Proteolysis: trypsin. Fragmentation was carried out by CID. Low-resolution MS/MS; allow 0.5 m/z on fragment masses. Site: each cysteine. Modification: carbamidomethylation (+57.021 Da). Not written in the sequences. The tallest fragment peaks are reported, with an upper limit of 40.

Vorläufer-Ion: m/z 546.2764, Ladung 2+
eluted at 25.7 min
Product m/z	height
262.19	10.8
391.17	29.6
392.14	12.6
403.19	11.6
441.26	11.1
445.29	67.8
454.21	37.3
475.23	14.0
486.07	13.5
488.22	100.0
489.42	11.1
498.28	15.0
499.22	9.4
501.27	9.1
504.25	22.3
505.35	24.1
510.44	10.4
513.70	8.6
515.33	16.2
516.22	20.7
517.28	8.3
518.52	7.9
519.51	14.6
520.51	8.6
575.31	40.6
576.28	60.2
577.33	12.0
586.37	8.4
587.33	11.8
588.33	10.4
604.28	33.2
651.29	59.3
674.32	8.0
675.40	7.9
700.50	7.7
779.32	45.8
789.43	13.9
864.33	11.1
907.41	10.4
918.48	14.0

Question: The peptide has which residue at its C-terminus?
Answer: Arginine [R].

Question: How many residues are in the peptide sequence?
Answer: 9 residues.

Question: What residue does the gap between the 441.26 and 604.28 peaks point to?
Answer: It works out to 163.02, which fits tyrosine (Y) (residue mass 163.06).

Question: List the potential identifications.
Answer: ALQQYPSER [secure]

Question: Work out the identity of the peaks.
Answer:
391.17	y3
441.26	b4
454.21	y7^2
488.22	y4
586.37	b5-H2O
587.33	b5-NH3
604.28	b5
651.29	y5
779.32	y6
907.41	y7

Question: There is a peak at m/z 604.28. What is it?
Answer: m/z 604.28 is b5: the first 5 residues (ALQQY), charge 1+.

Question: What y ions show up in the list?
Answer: y3, y4, y5, y6 and y7.

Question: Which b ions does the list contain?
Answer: b4 and b5.

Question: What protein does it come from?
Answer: Tripartite motif-containing 9 (Trim9, A0A6I8MWZ7, Mus musculus), residues 537 to 545.